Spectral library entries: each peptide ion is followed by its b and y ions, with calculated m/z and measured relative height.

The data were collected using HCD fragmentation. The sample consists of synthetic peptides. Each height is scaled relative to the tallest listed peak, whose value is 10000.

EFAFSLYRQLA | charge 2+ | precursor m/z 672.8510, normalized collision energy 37
203.139 | 400 [y2]
277.118 | 4099 [b2]
331.198 | 100 [y3]
348.155 | 1500 [b3]
487.299 | 1500 [y4]
650.362 | 4099 [y5]
763.446 | 3301 [y6]
850.478 | 10000 [y7]
997.547 | 5698 [y8]
1014.504 | 600 [b8]
1068.584 | 5098 [y9]
1142.563 | 300 [b9]

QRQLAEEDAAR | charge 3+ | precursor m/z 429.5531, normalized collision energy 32
175.119 | 3201 [y1]
207.116 | 1200 [b3 2+]
246.156 | 1300 [y2]
263.658 | 300 [b4 2+]
285.167 | 2000 [b2]
317.193 | 4900 [y3]
413.226 | 10000 [b3]
432.220 | 4700 [y4]
526.310 | 5400 [b4]
561.263 | 4500 [y5]
597.347 | 3000 [b5]
690.305 | 5400 [y6]
726.389 | 1500 [b6]
761.342 | 2200 [y7]

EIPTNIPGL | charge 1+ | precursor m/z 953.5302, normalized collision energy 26
243.134 | 100 [b2]
286.176 | 1801 [y3]
399.260 | 600 [y4]
555.277 | 4399 [b5]
668.361 | 10000 [b6]
711.404 | 4500 [y7]
765.414 | 200 [b7]

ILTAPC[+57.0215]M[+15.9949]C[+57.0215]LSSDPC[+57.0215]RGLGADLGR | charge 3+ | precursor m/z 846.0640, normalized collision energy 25
227.175 | 1857 [b2]
328.223 | 1285 [b3]
345.224 | 571 [y3]
399.260 | 714 [b4]
586.304 | 1857 [y11 2+]
687.333 | 286 [y13 2+]
730.849 | 286 [y14 2+]
867.406 | 286 [y16 2+]
940.924 | 286 [y17 2+]
1020.940 | 286 [y18 2+]
1069.466 | 10000 [y19 2+]
1104.984 | 1857 [y20 2+]
1155.508 | 3713 [y21 2+]
1171.600 | 571 [y11]
1212.050 | 286 [y22 2+]
1365.585 | 286 [b12]

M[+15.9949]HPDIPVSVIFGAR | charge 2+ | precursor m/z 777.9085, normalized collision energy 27
175.119 | 417 [y1]
285.102 | 7290 [b2]
497.181 | 625 [b4]
610.265 | 1875 [b5]
635.861 | 625 [y12 2+]
704.391 | 417 [y13 2+]
749.430 | 208 [y7]
945.552 | 4792 [y9]
1058.636 | 1250 [y10]
1173.663 | 417 [y11]
1270.715 | 10000 [y12]

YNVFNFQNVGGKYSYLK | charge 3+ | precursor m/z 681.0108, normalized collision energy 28
147.113 | 1000 [y1]
260.197 | 700 [y2]
278.114 | 10000 [b2]
377.182 | 2000 [b3]
423.260 | 300 [y3]
458.250 | 500 [y8 2+]
507.785 | 200 [y9 2+]
510.292 | 500 [y4]
524.250 | 200 [b4]
564.806 | 500 [y10 2+]
628.835 | 1200 [y11 2+]
638.293 | 200 [b5]
673.356 | 700 [y5]
684.838 | 100 [b12 2+]
702.370 | 2700 [y12 2+]
759.391 | 4900 [y13 2+]
832.925 | 8398 [y14 2+]
858.472 | 500 [y7]
882.459 | 4500 [y15 2+]
915.493 | 3201 [y8]
939.481 | 1400 [y16 2+]
1014.562 | 800 [y9]
1128.605 | 1300 [y10]
1256.663 | 500 [y11]
1403.732 | 200 [y12]

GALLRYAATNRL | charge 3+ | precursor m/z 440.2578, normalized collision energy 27
129.066 | 1700 [b2]
242.150 | 700 [b3]
252.150 | 200 [y4 2+]
373.221 | 100 [b7 2+]
402.246 | 800 [y3]
482.770 | 2400 [y8 2+]
503.294 | 2000 [y4]
511.335 | 500 [b5]
539.312 | 9800 [y9 2+]
574.331 | 2000 [y5]
595.854 | 10000 [y10 2+]
631.372 | 100 [y11 2+]
645.368 | 300 [y6]
674.398 | 200 [b6]
745.436 | 300 [b7]
808.431 | 200 [y7]

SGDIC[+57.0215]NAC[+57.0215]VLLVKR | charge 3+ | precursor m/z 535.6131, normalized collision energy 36
145.061 | 4600 [b2]
175.119 | 4800 [y1]
258.187 | 200 [y4 2+]
260.088 | 10000 [b3]
303.214 | 2500 [y2]
314.729 | 200 [y5 2+]
373.172 | 400 [b4]
402.282 | 3601 [y3]
444.278 | 1100 [y7 2+]
479.797 | 1000 [y8 2+]
515.366 | 6699 [y4]
536.818 | 1300 [y9 2+]
616.834 | 3301 [y10 2+]
628.450 | 9102 [y5]
647.245 | 300 [b6]
673.376 | 200 [y11 2+]
718.282 | 900 [b7]
727.519 | 5498 [y6]
887.549 | 6802 [y7]
958.587 | 4800 [y8]
1072.630 | 3201 [y9]
1232.660 | 900 [y10]

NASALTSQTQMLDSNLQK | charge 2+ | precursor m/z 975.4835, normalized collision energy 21
147.113 | 1212 [y1]
275.171 | 2424 [y2]
344.156 | 2273 [b4]
457.241 | 4092 [b5]
558.288 | 4546 [b6]
704.357 | 4697 [y6]
817.441 | 3181 [y7]
839.427 | 2424 [y15 2+]
882.943 | 3333 [y16 2+]
948.482 | 4849 [y8]
1076.541 | 3030 [y9]
1177.588 | 5605 [y10]
1305.647 | 3181 [y11]
1361.637 | 2122 [b13]
1392.679 | 8335 [y12]
1493.726 | 10000 [y13]
1606.811 | 3635 [y14]

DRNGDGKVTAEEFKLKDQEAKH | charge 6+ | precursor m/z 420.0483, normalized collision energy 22
156.077 | 10000 [y1]
178.108 | 1219 [y3 2+]
193.593 | 488 [b3 2+]
222.104 | 732 [b4 2+]
272.135 | 2683 [b2]
279.617 | 1219 [b5 2+]
306.659 | 975 [y5 2+]
364.172 | 488 [y6 2+]
386.178 | 4878 [b3]
415.231 | 9756 [y10 3+]
421.709 | 1219 [b8 2+]
428.220 | 732 [y7 2+]
443.200 | 1464 [b4]
458.245 | 7319 [y11 3+]
472.233 | 1951 [b9 2+]
484.251 | 975 [y4]
484.762 | 1708 [y8 2+]
501.260 | 8779 [y12 3+]
507.752 | 2195 [b10 2+]
524.939 | 5366 [y13 3+]
548.809 | 1219 [y9 2+]
558.621 | 3901 [y14 3+]
572.273 | 1219 [b11 2+]
591.644 | 3171 [y15 3+]
615.248 | 975 [b6]
622.343 | 1219 [y10 2+]
751.386 | 732 [y12 2+]
786.904 | 488 [y13 2+]
837.428 | 732 [y14 2+]

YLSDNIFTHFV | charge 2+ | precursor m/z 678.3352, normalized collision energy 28
265.155 | 500 [y2]
277.155 | 3201 [b2]
364.187 | 500 [b3]
402.214 | 2000 [y3]
479.214 | 300 [b4]
503.261 | 1400 [y4]
546.261 | 100 [b9 2+]
593.257 | 300 [b5]
596.803 | 200 [y10 2+]
650.330 | 3000 [y5]
706.341 | 300 [b6]
763.414 | 800 [y6]
877.457 | 1100 [y7]
992.484 | 1100 [y8]
1079.516 | 10000 [y9]
1091.516 | 100 [b9]
1192.600 | 1000 [y10]

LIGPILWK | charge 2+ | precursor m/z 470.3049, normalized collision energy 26
147.113 | 200 [y1]
227.175 | 1700 [b2]
284.197 | 200 [b3]
328.710 | 200 [y5 2+]
333.192 | 800 [y2]
357.221 | 200 [y6 2+]
381.250 | 300 [b4]
413.763 | 200 [y7 2+]
446.276 | 400 [y3]
656.413 | 600 [y5]
713.434 | 10000 [y6]
826.519 | 1100 [y7]

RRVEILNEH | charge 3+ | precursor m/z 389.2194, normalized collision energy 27
156.077 | 7188 [y1]
271.164 | 1250 [b4 2+]
327.706 | 312 [b5 2+]
384.248 | 938 [b6 2+]
399.162 | 312 [y3]
441.269 | 4688 [b7 2+]
505.791 | 10000 [b8 2+]
512.246 | 625 [y4]

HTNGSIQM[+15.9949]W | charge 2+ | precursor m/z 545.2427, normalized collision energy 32
205.097 | 7939 [y1]
239.114 | 2942 [b2]
249.109 | 441 [b5 2+]
305.651 | 1323 [b6 2+]
352.133 | 7354 [y2]
369.680 | 883 [b7 2+]
410.178 | 1030 [b4]
443.198 | 1177 [b8 2+]
480.191 | 883 [y3]
497.210 | 6914 [b5]
593.275 | 1765 [y4]
610.294 | 5586 [b6]
738.353 | 10000 [b7]
885.388 | 2646 [b8]